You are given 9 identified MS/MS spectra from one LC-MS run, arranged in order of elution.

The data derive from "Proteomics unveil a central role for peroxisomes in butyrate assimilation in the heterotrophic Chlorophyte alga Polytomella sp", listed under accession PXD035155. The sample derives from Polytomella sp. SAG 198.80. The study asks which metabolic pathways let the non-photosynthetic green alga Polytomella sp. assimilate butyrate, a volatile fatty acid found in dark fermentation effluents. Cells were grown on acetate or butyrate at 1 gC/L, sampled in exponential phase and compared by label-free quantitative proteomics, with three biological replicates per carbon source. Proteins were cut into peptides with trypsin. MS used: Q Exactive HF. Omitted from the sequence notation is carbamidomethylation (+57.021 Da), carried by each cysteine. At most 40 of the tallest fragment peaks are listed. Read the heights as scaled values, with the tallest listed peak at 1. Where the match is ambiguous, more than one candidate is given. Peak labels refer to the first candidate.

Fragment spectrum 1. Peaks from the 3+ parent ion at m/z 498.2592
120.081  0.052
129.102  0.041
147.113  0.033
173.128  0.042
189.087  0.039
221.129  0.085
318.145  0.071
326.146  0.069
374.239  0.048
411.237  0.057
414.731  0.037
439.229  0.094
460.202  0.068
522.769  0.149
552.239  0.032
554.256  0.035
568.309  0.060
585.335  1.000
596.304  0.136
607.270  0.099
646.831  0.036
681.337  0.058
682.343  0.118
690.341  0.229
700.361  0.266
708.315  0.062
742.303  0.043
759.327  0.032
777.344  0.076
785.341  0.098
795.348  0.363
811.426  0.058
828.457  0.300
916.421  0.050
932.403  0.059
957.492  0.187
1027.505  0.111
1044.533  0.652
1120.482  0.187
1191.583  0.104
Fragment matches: 147.113: y(1), 374.239: y(3), 585.335: y(5), 700.361: y(6), 828.457: y(7), 414.731: y(7) 2+, 957.492: y(8), 1044.533: y(9), 522.769: y(9) 2+, 596.304: y(10) 2+, 646.831: y(11) 2+, 690.341: y(12) 2+, 129.102: y(1)-H2O, 568.309: y(5)-NH3, 682.343: y(6)-H2O, 811.426: y(7)-NH3, 1027.505: y(9)-NH3, 681.337: y(12)-H2O 2+, 173.128: a(2), 189.087: int. ST, 326.146: int. PNN, 439.229: int. PNNI, 460.202: int. SEKD, 120.081: imm F
Candidate: ISTFSEKDPNNIK - firm
Modified residues: none
Precursor error: -0.8 ppm
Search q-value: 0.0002

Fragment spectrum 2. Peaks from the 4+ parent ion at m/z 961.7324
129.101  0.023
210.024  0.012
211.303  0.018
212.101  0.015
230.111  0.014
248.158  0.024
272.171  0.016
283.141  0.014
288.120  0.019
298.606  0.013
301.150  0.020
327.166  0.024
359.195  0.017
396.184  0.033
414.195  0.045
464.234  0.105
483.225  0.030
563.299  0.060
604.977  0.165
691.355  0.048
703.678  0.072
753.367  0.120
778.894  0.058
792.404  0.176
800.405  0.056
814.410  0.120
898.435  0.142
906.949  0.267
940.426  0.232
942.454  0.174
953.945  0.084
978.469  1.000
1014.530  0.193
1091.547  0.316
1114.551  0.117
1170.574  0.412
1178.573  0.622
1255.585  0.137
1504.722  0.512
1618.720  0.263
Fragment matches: 248.158: y(2), 464.234: y(4), 563.299: y(5), 691.355: y(6), 792.404: y(7), 978.469: y(9), 1091.547: y(10), 1178.573: y(11), 1504.722: y(14), 800.405: b(7), 1014.530: b(9), 778.894: b(14) 2+, 814.410: b(15) 2+, 906.949: b(17) 2+, 604.977: b(17) 3+, 1170.574: b(22) 2+, 129.101: y(1)-H2O, 359.195: y(3)-H2O, 898.435: b(17)-NH3 2+, 212.101: int. NP, 230.111: int. TQ, 301.150: int. NSV, 327.166: int. PTQ, 414.195: int. PTQS
Candidate: SIKENVETIKNEGNANALNSVNPTQSLGETQVSETK - good
Modified residues: none
Precursor error: -3.4 ppm
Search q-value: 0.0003

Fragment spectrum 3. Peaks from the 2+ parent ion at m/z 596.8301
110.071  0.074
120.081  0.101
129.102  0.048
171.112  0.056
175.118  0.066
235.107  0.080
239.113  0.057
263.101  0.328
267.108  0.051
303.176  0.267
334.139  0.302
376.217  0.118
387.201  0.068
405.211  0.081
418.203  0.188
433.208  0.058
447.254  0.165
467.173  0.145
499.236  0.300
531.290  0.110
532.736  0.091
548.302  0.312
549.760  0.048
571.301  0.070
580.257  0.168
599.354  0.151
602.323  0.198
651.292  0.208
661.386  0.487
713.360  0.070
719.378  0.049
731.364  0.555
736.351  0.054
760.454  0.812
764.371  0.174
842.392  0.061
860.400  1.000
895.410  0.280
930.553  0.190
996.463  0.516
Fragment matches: 376.217: y(4), 447.254: y(5), 548.302: y(6), 661.386: y(7), 760.454: y(8), 930.553: y(10), 263.101: b(2), 334.139: b(3), 433.208: b(4), 129.102: y(1)-H2O, 235.107: a(2), 405.211: a(4), 120.081: imm F
Candidate: FDAVVLTAGATK - firm
Modified residues: none
Precursor error: -3.6 ppm
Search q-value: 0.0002

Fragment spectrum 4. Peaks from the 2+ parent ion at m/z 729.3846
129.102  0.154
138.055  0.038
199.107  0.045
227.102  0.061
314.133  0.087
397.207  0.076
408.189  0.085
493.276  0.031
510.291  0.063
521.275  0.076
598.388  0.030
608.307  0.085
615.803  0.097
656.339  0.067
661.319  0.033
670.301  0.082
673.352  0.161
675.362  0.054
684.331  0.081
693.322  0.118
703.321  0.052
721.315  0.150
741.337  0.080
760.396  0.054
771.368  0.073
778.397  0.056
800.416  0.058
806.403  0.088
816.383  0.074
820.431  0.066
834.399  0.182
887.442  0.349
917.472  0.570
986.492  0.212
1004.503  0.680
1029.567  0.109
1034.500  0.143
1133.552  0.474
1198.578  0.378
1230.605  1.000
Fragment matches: 397.207: y(3), 510.291: y(4), 673.352: y(5), 820.431: y(6), 917.472: y(7), 1004.503: y(8), 1133.552: y(9), 1230.605: y(10), 615.803: y(10) 2+, 656.339: b(11) 2+, 129.102: y(1)-H2O, 986.492: y(8)-H2O, 199.107: int. PE-CO, 227.102: int. PE, 314.133: int. PES, 408.189: int. PFY, 521.275: int. PFYL, 721.315: int. PESPFY, 771.368: int. PFYLYS
Candidate: KVPESPFYLYSK - firm
Modified residues: none
Precursor error: -3.8 ppm
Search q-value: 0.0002

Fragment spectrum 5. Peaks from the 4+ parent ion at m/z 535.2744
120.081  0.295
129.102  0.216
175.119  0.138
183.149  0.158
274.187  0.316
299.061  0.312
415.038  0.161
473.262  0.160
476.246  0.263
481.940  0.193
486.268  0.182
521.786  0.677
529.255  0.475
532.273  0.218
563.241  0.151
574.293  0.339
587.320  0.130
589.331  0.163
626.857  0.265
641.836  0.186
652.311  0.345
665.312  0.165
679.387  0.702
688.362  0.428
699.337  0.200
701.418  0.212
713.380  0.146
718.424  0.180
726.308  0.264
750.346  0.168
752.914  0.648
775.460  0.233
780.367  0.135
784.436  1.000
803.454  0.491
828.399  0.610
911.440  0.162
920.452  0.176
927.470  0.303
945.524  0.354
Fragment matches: 529.255: y(4), 713.380: y(6), 828.399: y(7), 927.470: y(8), 563.241: b(5), 726.308: b(6), 129.102: y(1)-H2O, 120.081: imm F
Candidate: FGDKDYFKPLVDAIHNMK - good
Modified residues: none
Precursor error: +0.9 ppm
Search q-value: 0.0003

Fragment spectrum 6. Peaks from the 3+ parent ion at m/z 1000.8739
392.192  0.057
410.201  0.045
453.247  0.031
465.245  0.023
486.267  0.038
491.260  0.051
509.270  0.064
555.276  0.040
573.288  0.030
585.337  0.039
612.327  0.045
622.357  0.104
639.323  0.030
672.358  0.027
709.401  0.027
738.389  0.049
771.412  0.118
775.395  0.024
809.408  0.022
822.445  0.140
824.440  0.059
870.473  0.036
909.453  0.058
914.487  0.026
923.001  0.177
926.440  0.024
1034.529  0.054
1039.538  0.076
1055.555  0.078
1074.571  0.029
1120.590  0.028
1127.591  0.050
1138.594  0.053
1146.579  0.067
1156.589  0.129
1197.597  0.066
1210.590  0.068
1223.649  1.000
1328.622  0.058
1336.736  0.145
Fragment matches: 486.267: y(5), 585.337: y(6), 771.412: y(7), 870.473: y(8), 1055.555: y(10), 1223.649: y(12), 612.327: y(12) 2+, 1336.736: y(13), 923.001: y(18) 2+, 573.288: b(6), 672.358: b(7), 491.260: y(9)-NH3 2+, 914.487: y(18)-NH3 2+, 555.276: b(6)-H2O, 926.440: b(11)-H2O, 1039.538: b(12)-H2O, 1138.594: b(13)-H2O, 410.201: int. PPNT, 453.247: int. PAGQV, 509.270: int. PPNTV, 622.357: int. PPNTVI, 639.323: int. PAGQVW
Candidate: VESGSIVGAGSIVPPNTVIPAGQVWVGNPAK - good
Modified residues: none
Precursor error: -2.7 ppm
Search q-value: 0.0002

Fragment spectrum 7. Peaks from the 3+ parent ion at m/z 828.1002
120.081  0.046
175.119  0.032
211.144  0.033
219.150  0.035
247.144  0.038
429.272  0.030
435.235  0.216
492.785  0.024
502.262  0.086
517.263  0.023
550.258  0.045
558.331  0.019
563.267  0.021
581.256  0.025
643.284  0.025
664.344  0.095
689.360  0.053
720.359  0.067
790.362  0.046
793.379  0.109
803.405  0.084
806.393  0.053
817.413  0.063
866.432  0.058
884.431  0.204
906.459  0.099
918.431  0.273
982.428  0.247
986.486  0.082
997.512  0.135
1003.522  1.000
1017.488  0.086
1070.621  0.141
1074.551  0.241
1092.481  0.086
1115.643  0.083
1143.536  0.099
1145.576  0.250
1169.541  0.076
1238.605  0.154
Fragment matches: 175.119: y(1), 517.263: y(4), 664.344: y(5), 793.379: y(6), 906.459: y(7), 1003.522: y(8), 502.262: y(8) 2+, 1074.551: y(9), 1145.576: y(10), 884.431: b(9), 997.512: b(10), 1238.605: b(13), 986.486: y(8)-NH3, 866.432: b(9)-H2O, 211.144: int. IP, 120.081: imm F
Candidate: LGVAEGDLEIPSGVAAPLEFNLDR - good
Modified residues: none
Precursor error: +1.5 ppm
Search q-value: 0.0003

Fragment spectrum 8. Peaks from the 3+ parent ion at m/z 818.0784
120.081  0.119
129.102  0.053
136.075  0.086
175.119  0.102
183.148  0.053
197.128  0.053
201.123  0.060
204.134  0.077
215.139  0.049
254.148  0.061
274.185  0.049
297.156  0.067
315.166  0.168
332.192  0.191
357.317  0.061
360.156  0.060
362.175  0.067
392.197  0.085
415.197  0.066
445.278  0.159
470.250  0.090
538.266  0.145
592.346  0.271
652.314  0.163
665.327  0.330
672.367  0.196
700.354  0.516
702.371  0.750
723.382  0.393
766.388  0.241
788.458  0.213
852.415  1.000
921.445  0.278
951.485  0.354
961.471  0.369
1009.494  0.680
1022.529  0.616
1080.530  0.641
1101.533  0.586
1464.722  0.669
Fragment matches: 204.134: y(2), 332.192: y(3), 445.278: y(4), 592.346: y(5), 723.382: y(6), 852.415: y(7), 951.485: y(8), 1022.529: y(9), 1464.722: y(13), 129.102: y(1)-H2O, 315.166: y(3)-NH3, 360.156: int. VEM, 392.197: int. MFI, 120.081: imm F
Candidate: IGGTMTGVLSAANEQAVEMFIQGK - good
Modified residues: none
Precursor error: -0.2 ppm
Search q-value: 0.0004

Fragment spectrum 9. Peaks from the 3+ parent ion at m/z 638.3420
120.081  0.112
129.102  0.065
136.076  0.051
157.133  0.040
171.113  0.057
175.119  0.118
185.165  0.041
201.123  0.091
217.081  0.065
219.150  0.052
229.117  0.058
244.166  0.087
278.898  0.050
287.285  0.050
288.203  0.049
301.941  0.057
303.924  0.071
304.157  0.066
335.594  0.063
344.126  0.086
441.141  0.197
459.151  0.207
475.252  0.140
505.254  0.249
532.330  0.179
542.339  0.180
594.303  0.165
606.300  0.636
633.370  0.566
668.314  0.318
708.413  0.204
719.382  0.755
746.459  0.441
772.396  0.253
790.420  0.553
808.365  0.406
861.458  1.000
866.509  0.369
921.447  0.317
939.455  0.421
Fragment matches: 175.119: y(1), 288.203: y(2), 505.254: y(4), 606.300: y(5), 719.382: y(6), 790.420: y(7), 861.458: y(8), 668.314: b(6), 939.455: b(9), 808.365: b(8)-H2O, 921.447: b(9)-H2O, 171.113: int. GL, 201.123: int. SL
Candidate: APNAQWASLLAALTCGLR - firm
Modified residues: only the fixed ones
Precursor error: +2.8 ppm
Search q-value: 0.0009